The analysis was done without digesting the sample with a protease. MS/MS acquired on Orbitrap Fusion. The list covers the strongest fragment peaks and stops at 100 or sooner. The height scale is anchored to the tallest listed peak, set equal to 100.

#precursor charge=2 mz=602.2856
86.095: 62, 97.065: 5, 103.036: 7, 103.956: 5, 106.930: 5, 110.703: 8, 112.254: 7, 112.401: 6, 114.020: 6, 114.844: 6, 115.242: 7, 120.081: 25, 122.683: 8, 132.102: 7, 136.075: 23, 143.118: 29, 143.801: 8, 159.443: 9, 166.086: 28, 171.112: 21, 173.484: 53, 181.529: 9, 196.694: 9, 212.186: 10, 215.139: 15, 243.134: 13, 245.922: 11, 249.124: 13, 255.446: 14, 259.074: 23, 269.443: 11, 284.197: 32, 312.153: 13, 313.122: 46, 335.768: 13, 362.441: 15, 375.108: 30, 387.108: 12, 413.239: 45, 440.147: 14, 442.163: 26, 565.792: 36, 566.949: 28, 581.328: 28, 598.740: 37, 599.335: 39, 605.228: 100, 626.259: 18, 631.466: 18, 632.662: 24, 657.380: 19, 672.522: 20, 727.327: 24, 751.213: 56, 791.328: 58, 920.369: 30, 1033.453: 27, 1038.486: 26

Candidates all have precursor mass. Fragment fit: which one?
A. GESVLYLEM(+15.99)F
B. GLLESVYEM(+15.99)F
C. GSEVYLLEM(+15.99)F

B; GLLESVYEM(+15.99)F.

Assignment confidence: firm, 99%
Annotation:
86.095,immonium L/I
120.081,immonium F
136.075,immonium Y
143.118,a2
166.086,y1
171.112,b2
215.139,internal LE-CO
243.134,internal LE
249.124,y2-CH4SO
284.197,b3
313.122,y2
413.239,b4
440.147,internal YEM(+15.99)
442.163,y3
581.328,b6-H2O
599.335,b6
605.228,y4
727.327,y6-CH4SO
791.328,y6
920.369,y7
1033.453,y8
1038.486,b9